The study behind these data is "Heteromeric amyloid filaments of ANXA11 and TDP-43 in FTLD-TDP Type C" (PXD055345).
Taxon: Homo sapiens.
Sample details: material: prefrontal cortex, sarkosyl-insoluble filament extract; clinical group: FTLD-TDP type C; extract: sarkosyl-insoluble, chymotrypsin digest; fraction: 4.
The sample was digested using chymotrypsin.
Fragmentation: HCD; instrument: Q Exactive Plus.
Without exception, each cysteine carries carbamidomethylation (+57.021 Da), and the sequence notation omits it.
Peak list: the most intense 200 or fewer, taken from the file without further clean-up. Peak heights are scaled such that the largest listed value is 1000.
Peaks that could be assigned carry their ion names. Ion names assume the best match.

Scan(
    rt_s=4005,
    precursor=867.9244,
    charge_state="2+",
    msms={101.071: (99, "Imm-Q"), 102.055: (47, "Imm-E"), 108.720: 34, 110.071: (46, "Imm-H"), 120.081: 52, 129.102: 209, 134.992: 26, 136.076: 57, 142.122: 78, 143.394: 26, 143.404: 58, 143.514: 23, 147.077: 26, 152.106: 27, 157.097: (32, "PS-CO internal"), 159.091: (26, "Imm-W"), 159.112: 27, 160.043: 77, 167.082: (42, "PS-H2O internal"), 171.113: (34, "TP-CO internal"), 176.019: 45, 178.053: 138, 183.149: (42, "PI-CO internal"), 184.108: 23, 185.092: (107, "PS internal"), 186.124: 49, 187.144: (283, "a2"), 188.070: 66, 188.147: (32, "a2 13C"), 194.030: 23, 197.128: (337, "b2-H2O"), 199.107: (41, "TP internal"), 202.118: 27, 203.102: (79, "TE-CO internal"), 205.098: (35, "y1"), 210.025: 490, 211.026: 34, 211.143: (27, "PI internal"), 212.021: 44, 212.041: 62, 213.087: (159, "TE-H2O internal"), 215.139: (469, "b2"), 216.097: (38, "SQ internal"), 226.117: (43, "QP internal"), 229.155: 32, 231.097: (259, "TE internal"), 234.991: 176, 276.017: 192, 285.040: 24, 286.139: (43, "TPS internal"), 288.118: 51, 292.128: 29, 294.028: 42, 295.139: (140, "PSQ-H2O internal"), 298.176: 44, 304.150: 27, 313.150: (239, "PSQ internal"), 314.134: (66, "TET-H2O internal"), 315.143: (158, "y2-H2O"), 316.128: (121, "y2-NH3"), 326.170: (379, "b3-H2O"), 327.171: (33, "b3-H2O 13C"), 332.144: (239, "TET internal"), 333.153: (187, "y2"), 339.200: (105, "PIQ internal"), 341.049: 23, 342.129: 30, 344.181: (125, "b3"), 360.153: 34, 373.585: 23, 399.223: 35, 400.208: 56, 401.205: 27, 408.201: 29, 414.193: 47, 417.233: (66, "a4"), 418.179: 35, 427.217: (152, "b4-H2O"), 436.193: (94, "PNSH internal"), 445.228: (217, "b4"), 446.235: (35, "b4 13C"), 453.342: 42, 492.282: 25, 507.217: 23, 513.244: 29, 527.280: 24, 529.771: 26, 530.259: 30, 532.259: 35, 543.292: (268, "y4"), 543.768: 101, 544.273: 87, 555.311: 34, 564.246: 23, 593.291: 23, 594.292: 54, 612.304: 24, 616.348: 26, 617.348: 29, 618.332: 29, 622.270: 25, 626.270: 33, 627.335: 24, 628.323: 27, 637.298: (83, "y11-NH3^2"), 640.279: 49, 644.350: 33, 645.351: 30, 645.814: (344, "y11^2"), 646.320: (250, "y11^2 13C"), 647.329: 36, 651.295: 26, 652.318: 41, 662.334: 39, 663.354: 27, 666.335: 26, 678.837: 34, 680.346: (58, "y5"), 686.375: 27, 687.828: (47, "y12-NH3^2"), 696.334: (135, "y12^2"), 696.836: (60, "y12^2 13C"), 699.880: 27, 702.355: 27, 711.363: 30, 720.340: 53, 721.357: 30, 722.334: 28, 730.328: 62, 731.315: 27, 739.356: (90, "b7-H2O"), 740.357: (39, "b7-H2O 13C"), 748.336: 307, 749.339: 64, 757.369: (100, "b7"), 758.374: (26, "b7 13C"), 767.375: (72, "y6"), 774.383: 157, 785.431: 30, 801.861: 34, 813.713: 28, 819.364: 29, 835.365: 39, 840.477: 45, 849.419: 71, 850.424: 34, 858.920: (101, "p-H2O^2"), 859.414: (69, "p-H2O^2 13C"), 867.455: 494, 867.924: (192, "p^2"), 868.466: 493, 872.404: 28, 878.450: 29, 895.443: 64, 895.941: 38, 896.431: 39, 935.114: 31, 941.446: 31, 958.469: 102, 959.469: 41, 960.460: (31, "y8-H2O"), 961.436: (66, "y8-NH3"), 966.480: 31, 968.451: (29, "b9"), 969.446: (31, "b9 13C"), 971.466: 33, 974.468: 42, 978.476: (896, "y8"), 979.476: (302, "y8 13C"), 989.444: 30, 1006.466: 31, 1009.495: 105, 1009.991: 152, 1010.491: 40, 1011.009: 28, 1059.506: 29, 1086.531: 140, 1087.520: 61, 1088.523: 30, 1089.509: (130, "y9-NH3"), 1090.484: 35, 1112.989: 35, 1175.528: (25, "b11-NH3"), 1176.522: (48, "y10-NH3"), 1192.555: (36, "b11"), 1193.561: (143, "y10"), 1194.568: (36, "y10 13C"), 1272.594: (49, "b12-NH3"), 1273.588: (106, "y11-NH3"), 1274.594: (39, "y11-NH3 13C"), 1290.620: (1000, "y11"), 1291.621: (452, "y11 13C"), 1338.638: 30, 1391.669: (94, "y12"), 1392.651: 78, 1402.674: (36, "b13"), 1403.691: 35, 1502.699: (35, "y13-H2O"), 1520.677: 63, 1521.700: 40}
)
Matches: {"ITETPSQPNSHPIQW": 0.99}
Elemental formula: C77H115N21O25
Matched intensity: 58%
Backbone bonds with an ion: 10 of 14
Source protein: Fibronectin (FN1, P02751)
Residues: 616-630
Organism: Homo sapiens